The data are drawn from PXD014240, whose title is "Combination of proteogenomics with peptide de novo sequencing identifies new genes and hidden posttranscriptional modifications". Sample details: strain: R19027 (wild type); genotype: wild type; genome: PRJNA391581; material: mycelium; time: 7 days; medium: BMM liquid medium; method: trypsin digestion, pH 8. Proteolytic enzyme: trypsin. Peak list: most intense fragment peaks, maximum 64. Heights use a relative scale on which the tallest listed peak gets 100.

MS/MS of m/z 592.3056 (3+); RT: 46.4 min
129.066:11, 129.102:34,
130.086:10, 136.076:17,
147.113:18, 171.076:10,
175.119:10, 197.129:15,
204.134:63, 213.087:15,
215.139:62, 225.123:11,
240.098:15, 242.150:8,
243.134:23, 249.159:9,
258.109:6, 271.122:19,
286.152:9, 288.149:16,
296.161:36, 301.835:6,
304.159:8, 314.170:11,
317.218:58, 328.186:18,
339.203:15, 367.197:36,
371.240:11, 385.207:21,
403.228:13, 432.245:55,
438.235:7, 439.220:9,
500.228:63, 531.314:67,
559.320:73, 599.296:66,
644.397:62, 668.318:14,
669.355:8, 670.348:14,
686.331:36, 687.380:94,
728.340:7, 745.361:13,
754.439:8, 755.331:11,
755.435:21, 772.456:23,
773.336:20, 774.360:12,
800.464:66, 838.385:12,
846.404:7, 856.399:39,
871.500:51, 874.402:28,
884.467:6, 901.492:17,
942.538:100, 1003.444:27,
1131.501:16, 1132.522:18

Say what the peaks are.
y5	531.314
b5	599.296
y2	204.134
b4	500.228
y6	644.397
y3	317.218
y4	432.245
b8-H2O	856.399
b6	686.331
y1-H2O	129.102
b8	874.402
b9	1003.444
y7	772.456
y7-NH3	755.435
b2-NH3	271.122
y1	147.113
internal LVD	328.186
y8	901.492
b2	288.149
b10	1131.501
internal EQ-H2O	240.098
internal PD	213.087
b6-H2O	668.318
y1-NH3	130.086
y7-H2O	754.439
internal QL	242.150
internal EQ	258.109
y8-NH3	884.467

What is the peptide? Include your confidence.
MRPDVSSTEQLVDIGK
How sure: 99%
Could also be: n/a
Likely interfering peptide: EIAALQGVVER, 2+, precursor 592.84. Ions: y1 175.119, b2 243.134, y2 304.159, b3 314.170, b4 385.207, y3 403.228, y5 559.320, y6 687.380, y7 800.464, y8 871.500, y9 942.538